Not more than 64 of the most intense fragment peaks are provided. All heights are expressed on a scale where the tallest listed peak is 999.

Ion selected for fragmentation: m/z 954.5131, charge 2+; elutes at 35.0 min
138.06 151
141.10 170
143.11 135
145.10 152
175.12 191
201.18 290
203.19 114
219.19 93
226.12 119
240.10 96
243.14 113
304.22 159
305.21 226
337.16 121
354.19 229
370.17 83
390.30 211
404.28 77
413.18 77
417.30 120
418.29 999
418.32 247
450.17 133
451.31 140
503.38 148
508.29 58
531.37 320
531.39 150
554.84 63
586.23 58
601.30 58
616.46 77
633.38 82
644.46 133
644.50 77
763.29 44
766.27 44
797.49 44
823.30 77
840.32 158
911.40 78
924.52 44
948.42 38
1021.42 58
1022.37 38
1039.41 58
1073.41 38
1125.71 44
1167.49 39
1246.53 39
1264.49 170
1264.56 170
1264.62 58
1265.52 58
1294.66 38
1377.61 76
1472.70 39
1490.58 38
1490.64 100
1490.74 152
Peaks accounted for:
y1 +R 175.12
y3 +C(cam)D 450.17
y7 840.32
y9 +QA 1039.41
y10 +Q 1167.49
y11 +P 1264.56
y12 +L 1377.61
b1 +(itraq8)-L 418.29
b2 +L 531.39
b3 +L 644.46
b8 1125.71
y6-NH3 766.27
y7-NH3 823.30
y9-H2O 1021.42
y11-H2O 1246.53
y13-H2O 1472.70
a1 390.30
a2 503.38
a3 616.46
Shortlist:
1. (itraq8)-LLLPQQAGFGEC(cam)DR - very strong, 99%
Modifications: an iTRAQ 8-plex tag on the N-terminus and carbamidomethylation on C12 | Matched intensity: 38% | Cleavages seen: 9 of 13 | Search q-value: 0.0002 | Protein match: Endonuclease domain containing 1 (Endod1, D3ZIP8) | Precursor neutral mass: 1907.012 Da

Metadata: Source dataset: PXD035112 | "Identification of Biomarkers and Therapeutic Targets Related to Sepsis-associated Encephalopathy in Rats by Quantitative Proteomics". The sample material stems from Rattus norvegicus. Sample conditions: strain: Sprague-Dawley; material: whole brain tissue; time: 24 h after surgery; mixed groups: cecal ligation and puncture sepsis and sham surgery. The enzyme used for digestion was trypsin. The mass spectrometer was TripleTOF 5600.